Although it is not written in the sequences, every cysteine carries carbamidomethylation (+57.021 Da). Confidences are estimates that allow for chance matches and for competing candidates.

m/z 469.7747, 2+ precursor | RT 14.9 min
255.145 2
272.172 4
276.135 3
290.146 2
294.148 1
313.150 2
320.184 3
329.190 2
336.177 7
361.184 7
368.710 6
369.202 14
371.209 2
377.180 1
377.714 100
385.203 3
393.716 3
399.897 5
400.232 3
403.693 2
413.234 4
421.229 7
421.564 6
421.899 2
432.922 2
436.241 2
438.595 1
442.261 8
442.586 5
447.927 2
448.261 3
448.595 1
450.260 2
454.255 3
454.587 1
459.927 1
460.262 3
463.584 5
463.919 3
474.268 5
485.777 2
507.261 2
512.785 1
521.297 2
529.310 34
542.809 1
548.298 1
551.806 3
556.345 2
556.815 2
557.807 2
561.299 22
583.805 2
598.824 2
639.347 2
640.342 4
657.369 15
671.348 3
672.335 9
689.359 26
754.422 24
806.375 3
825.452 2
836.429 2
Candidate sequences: {"LAPQSGLPR": 0.99}
PTMs: none
Precursor error: +0.4 ppm
Protein: TPR domain protein (MXAN_2435, Q1D9L8)
Protein positions: 89-97
Species: Myxococcus xanthus
Stretches of unproven order: S5-L7, P8-R9
Peak annotations:
255.145	y2-NH3
272.172	y2
313.150	PQS internal
320.184	y6-H2O++
329.190	y6++
368.710	y7-H2O++
369.202	y7-NH3++
377.714	y7++
413.234	y8++
529.310	y5
640.342	y6-NH3
657.369	y6
754.422	y7
825.452	y8

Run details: Taxon: Myxococcus xanthus DK 1622. Sample details: strain: DK1622 background; material: cells. Digestion enzyme: trypsin. How were the spectra acquired? On Orbitrap Exploris 480, using HCD.